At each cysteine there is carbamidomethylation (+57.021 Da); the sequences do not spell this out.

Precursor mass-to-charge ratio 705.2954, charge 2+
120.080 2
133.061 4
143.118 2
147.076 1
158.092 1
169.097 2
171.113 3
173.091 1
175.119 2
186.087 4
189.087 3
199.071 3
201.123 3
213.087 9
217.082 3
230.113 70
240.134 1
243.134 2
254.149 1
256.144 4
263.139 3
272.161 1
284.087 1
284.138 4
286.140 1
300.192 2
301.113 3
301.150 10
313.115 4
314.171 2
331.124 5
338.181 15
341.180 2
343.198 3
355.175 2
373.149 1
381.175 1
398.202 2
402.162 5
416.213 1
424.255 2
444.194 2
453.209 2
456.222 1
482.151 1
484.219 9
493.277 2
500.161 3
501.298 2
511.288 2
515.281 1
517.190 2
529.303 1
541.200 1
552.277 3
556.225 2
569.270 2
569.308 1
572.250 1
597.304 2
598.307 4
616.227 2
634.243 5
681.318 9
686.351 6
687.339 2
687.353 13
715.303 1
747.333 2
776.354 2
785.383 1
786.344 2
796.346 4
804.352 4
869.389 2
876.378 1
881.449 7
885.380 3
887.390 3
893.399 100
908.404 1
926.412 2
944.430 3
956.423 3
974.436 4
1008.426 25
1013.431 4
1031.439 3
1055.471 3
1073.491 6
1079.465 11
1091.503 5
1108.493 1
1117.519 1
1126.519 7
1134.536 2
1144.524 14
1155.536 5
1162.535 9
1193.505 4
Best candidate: DTNADPDEVDYR (confidence 0.99)
Formula: C57H84N16O26
Backbone bonds with an ion: 10 of 11
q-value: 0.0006
From protein: Small ribosomal subunit protein uS2 (rpsB, A0A6N2TWC0)
Position in protein: 189-200
Residues the ladder does not order: D1-T2
Peak labels: y1-NH3 (158.092); y1 (175.119); a2 (189.087); b2-H2O (199.071); b2 (217.082); internal-NAD (301.113); b3-H2O (313.115); b3 (331.124); y2 (338.181); b4 (402.162); y3 (453.209); b5-NH3 (500.161); b5 (517.190); y4 (552.277); internal-PDEVD (556.225); y5 (681.318); y6 (796.346); y7-NH3 (876.378); y7 (893.399); y8 (1008.426); y9 (1079.465); y10 (1193.505)

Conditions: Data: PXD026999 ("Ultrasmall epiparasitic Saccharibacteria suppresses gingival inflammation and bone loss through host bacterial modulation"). Taxonomy: Schaalia odontolytica. Cells grown 24 h in BHI; SDS boiling, freeze-thaw and washes to purify cell walls; mutanolysin release of cell wall proteins; FASP trypsin digestion; C18 cleanup; nanoLC-MS/MS on Orbitrap Fusion. Experimental condition: material: cell wall; medium: brain heart infusion (BHI) broth; time: 24 h growth; extract: mutanolysin-released cell wall proteins. Protein cleavage by trypsin. MS/MS acquired on Orbitrap Fusion.